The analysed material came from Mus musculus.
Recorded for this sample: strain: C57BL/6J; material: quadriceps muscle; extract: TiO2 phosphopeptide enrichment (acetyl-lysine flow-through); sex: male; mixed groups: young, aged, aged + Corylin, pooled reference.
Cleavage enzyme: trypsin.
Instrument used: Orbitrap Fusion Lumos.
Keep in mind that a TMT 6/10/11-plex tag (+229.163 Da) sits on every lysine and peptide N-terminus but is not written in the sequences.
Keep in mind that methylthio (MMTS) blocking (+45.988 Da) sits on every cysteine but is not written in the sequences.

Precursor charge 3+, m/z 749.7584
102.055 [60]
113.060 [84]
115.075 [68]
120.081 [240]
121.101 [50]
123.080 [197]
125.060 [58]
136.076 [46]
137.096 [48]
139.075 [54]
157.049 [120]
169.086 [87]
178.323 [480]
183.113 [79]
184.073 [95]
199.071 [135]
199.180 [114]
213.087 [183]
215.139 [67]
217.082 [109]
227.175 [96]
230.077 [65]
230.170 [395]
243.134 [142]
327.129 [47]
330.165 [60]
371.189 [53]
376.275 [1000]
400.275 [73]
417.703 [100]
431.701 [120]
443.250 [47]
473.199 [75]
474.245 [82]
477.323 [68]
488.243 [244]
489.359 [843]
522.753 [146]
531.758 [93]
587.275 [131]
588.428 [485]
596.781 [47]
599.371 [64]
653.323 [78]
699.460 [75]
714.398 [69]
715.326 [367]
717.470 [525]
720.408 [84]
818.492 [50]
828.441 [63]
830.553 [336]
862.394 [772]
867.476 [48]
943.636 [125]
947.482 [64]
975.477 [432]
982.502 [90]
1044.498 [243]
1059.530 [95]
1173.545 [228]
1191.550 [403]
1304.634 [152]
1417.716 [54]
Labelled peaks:
102.055,immonium E
120.081,immonium F
136.076,immonium Y
199.071,int(SE-H2O)
199.180,int(II-CO)
215.139,int(LE-CO)
217.082,int(SE)
227.175,int(II)
230.170,cleaved tag
243.134,int(LE)
330.165,int(ISE)
376.275,y1+
443.250,int(ISEI)
473.199,b1+
489.359,y2+
588.428,y3+
699.460,y4-H2O+
715.326,b3+
717.470,y4+
830.553,y5+
862.394,b4+
943.636,y6+
947.482,a5+
975.477,b5+
1044.498,b6-H2O+
1173.545,b7-H2O+
1191.550,b7+
1304.634,b8+
1417.716,b9+
Plausible peptides:
1. Y(+79.97)LEFISEIIIEVLK | 0.99
Molecular formula: C99[13C]8H174N17[15N]2O30P
Mass error: -3.9 ppm
Intensity explained: 69%
Bond coverage: 11 of 13
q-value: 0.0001
Measured neutral mass: 2246.253 Da
Order not shown by the fragments: L2-E3, S6-E7